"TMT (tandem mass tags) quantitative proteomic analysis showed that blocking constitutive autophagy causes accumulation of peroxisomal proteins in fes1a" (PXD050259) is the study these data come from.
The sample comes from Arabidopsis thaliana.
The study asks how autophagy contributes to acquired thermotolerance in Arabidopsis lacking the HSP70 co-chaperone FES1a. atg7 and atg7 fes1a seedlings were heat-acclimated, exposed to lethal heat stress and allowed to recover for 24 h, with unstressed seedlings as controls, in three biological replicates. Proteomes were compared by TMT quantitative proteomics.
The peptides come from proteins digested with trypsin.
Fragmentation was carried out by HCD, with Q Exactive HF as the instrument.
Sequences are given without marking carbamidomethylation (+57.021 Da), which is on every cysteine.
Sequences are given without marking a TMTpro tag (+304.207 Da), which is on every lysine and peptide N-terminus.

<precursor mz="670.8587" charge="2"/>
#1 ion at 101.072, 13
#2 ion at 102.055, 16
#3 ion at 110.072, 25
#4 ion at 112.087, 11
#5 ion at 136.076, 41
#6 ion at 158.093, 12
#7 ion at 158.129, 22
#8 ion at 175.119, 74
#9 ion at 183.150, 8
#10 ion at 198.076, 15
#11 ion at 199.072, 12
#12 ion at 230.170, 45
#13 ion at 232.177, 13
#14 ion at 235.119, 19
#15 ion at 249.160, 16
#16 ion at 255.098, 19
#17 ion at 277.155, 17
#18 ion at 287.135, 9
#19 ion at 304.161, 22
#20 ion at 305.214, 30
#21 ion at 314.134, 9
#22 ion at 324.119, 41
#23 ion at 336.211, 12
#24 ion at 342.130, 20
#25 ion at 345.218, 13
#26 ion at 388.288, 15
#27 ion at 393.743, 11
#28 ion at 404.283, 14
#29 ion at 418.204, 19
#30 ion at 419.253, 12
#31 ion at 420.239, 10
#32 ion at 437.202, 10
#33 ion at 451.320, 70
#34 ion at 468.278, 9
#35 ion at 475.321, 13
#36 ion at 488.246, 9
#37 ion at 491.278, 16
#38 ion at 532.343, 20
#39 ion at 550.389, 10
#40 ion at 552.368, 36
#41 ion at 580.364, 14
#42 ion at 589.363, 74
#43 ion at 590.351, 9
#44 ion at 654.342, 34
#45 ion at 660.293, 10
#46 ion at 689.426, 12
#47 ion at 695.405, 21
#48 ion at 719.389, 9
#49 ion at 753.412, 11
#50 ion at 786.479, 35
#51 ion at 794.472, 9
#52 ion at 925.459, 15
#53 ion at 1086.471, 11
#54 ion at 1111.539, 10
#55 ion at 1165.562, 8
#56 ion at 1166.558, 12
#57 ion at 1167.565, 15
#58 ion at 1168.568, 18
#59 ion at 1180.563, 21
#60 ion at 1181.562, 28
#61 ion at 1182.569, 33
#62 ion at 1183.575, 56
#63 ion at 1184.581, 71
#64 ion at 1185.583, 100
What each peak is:
  175.119 y1 +R
  304.161 y2 +E
  418.204 y3 +N
  419.253 b1 +N
  532.343 b2 +L
  695.405 b3 +Y
  794.472 b4 +V
  158.093 y1-NH3
  287.135 y2-NH3
  102.055 immonium E
  112.087 immonium R-NH3
  136.076 immonium Y
  305.214 cleaved tag
Shortlist:
#1 NLYVENER | 99%
Precursor mass error: -2.1 ppm
Intensity explained: 20%
Bonds covered: 7 of 7